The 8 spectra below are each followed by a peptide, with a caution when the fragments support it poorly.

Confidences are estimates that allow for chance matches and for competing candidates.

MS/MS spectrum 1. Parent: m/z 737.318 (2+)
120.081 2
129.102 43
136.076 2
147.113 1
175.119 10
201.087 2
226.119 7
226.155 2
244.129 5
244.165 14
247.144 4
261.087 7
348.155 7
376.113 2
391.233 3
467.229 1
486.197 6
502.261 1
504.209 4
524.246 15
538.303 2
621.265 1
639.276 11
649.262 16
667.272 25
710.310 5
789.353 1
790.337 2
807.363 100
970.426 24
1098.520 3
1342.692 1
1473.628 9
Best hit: not identified

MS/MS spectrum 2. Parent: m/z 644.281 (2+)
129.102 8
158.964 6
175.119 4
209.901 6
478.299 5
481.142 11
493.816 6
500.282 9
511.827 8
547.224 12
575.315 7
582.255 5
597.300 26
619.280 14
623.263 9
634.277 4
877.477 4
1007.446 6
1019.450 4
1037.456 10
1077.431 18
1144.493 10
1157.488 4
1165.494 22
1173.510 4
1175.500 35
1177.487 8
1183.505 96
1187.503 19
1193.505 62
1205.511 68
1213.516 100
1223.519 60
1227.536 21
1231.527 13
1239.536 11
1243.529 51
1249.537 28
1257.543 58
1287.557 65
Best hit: not identified

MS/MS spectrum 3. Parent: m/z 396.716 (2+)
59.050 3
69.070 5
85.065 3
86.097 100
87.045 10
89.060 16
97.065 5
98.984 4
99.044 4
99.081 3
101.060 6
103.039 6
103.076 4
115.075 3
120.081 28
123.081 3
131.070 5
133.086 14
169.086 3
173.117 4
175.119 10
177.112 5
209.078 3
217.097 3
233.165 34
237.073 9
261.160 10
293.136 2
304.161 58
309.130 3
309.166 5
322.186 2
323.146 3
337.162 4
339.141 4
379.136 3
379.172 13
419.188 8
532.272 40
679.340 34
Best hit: unassigned

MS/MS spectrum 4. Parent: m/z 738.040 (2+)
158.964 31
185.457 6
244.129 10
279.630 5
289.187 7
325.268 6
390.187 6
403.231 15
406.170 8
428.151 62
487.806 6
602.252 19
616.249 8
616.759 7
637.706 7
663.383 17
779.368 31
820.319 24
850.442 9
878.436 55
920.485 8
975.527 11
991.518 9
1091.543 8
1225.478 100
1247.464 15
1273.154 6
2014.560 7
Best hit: no confident match

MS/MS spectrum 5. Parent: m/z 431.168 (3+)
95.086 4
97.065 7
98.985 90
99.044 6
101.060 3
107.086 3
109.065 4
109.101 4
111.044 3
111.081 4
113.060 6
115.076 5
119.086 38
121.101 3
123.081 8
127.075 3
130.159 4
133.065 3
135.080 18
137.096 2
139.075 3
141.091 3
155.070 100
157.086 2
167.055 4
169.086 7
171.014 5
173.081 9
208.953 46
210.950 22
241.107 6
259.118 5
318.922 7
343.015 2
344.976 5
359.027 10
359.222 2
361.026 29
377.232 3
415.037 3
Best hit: no peptide assigned

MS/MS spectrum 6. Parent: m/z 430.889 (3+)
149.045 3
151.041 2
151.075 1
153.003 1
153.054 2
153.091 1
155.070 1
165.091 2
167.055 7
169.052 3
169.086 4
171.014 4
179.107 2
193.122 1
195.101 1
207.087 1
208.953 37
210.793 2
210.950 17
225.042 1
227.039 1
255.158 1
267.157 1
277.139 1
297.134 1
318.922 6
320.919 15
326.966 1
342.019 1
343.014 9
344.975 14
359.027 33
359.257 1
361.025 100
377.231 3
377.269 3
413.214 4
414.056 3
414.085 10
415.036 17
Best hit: no reliable match

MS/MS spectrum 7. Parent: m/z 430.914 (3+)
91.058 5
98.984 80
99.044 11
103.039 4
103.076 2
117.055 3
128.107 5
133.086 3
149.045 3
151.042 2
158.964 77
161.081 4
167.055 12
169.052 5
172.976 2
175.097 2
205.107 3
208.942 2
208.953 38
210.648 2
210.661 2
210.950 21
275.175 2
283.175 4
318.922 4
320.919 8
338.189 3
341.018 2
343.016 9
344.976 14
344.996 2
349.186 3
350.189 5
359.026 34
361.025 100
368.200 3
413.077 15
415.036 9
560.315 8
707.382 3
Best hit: not identified

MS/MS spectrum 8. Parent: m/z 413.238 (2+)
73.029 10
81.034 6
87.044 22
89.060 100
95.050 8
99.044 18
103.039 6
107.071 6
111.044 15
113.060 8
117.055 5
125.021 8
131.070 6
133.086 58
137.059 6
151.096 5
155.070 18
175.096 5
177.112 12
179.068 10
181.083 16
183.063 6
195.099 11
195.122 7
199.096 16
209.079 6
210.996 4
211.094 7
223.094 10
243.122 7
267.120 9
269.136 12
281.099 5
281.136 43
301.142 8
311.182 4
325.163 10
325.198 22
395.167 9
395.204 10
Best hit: none found

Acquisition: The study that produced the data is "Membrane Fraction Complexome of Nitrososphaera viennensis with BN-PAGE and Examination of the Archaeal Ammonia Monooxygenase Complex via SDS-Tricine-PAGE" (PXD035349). Species of origin: Nitrososphaera viennensis EN76. Enzyme: trypsin. MS used: Q Exactive HF. Fragment peaks have been charge-reduced to 1+ wherever their charge could be determined.